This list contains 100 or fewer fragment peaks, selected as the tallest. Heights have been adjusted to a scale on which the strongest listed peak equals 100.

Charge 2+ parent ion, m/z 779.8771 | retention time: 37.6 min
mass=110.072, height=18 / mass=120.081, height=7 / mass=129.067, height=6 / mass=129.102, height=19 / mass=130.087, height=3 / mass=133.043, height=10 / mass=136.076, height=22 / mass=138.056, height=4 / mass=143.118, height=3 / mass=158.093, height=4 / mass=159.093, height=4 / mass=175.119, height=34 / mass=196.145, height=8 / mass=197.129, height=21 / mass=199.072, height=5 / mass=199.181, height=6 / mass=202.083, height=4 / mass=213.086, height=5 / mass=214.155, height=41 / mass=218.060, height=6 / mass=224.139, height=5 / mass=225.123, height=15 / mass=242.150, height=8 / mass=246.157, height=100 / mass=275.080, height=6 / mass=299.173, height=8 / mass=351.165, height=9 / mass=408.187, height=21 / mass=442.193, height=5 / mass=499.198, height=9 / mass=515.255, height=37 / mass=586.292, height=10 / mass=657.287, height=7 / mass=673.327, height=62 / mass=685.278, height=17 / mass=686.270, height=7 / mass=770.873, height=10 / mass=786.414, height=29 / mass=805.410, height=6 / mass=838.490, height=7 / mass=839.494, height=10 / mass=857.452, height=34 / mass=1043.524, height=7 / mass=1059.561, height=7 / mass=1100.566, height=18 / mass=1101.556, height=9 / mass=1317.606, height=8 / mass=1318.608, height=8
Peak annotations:
175.119 y1 +R
299.173 b3 +QGL
515.255 b5 +DT
586.292 b6 +A
673.327 b7 +S
158.093 a2
770.873 p-18^2
Putative peptide: QGLDTASEAEPERR (prob. 90%)
Chemical formula: C62H103N21O26
Mass error: +0.9 ppm
Matched intensity: 23%
Bonds covered: 5 of 13
Protein: Protein FAM83H (Fam83h, Q148V8)
Residues: 555-568

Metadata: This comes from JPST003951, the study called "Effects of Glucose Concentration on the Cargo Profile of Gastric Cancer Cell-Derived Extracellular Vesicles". Sample: Mus musculus. Conditions of this sample: strain: GAN-KP gastric cancer cells; material: extracellular vesicles from conditioned medium. The digest was prepared with trypsin. The instrument in this experiment was Q Exactive.